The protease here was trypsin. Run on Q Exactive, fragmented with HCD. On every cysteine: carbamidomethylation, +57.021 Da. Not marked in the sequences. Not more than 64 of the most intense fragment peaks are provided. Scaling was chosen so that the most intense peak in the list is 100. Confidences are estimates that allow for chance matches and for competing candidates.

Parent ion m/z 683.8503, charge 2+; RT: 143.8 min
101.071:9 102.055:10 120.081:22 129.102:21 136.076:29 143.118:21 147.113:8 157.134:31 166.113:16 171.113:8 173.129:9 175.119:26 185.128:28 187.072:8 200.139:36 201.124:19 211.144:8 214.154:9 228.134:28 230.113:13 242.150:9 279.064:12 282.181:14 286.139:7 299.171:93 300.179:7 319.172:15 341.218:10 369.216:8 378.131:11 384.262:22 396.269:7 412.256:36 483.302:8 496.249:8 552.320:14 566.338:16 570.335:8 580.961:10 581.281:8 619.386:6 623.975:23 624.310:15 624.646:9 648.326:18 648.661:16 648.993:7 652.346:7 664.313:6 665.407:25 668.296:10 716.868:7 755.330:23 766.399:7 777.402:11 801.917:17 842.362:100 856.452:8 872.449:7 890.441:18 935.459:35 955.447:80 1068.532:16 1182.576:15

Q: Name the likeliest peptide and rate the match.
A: AINIISSSFDSGR
How sure: very high

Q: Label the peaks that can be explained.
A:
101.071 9 ?
102.055 10 ?
120.081 22 immonium F
129.102 21 ?
136.076 29 ?
143.118 21 ?
147.113 8 ?
157.134 31 a2
166.113 16 ?
171.113 8 ?
173.129 9 int IS-CO
175.119 26 y1
185.128 28 b2
187.072 8 ?
200.139 36 int IN-CO
201.124 19 int IS
211.144 8 ?
214.154 9 ?
228.134 28 int IN
230.113 13 ?
242.150 9 ?
279.064 12 ?
282.181 14 ?
286.139 7 ?
299.171 93 b3
300.179 7 ?
319.172 15 y3
341.218 10 int INI
369.216 8 ?
378.131 11 ?
384.262 22 a4
396.269 7 ?
412.256 36 b4
483.302 8 ?
496.249 8 ?
552.320 14 ?
566.338 16 ?
570.335 8 ?
580.961 10 ?
581.281 8 ?
619.386 6 ?
623.975 23 ?
624.310 15 ?
624.646 9 ?
648.326 18 ?
648.661 16 ?
648.993 7 ?
652.346 7 ?
664.313 6 ?
665.407 25 ?
668.296 10 y6
716.868 7 ?
755.330 23 y7
766.399 7 ?
777.402 11 ?
801.917 17 ?
842.362 100 y8
856.452 8 ?
872.449 7 ?
890.441 18 ?
935.459 35 ?
955.447 80 y9
1068.532 16 y10
1182.576 15 y11

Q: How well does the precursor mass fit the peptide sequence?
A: Theory gives m/z 683.8517; the error is then -2.0 ppm.

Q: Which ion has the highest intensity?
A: m/z 842.362 is y8: the last 8 residues (SSSFDSGR), charge 1+.

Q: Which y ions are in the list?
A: y1, y3, y6, y7, y8, y9, y10 and y11.

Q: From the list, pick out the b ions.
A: b2, b3 and b4.